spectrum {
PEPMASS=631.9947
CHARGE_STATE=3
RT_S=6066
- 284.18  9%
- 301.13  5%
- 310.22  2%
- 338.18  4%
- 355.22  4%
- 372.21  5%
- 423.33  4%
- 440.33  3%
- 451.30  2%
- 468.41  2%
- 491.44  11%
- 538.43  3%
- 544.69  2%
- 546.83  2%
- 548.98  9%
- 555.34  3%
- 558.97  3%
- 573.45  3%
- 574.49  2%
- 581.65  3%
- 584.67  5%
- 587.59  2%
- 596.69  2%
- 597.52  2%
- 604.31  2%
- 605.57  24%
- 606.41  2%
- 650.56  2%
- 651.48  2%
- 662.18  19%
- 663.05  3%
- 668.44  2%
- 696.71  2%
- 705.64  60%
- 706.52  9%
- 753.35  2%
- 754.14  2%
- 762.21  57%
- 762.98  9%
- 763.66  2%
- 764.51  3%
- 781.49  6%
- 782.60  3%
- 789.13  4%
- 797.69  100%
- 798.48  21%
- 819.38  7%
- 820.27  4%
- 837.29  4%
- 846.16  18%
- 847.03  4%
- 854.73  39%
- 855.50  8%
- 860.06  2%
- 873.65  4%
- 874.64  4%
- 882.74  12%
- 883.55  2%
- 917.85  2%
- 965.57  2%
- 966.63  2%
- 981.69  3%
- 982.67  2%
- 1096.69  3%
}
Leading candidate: WNALSLIDSLNNDYKK 99%
Molecular formula: C85H132N22O27
Theoretical neutral mass: 1892.9632 Da
Error: -0.5 ppm
Explained intensity: 64%
Backbone bonds with an ion: 7 of 15
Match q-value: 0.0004
Species: Mesomycoplasma hyopneumoniae
Precursor neutral mass: 1892.962 Da
Peak assignments: 981.69 -> y8, 491.44 -> y8^2, 548.98 -> y9^2, 662.18 -> y11^2, 705.64 -> y12^2, 762.21 -> y13^2, 797.69 -> y14^2, 854.73 -> y15^2, 301.13 -> b2, 372.21 -> b3, 284.18 -> b2-17, 355.22 -> b3-17, 555.34 -> b5-17, 668.44 -> b6-17, 605.57 -> y10^2 or b11-18^2, 982.67 -> y8+i

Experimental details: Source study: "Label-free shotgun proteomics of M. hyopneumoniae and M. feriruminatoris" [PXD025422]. The study's record names Mesomycoplasma hyopneumoniae 232 and Mycoplasma feriruminatoris. Protein digestion was performed with trypsin. The spectra come from LTQ Orbitrap Velos, and fragmentation was by CID. MS2 resolution: low (0.5 m/z tolerance).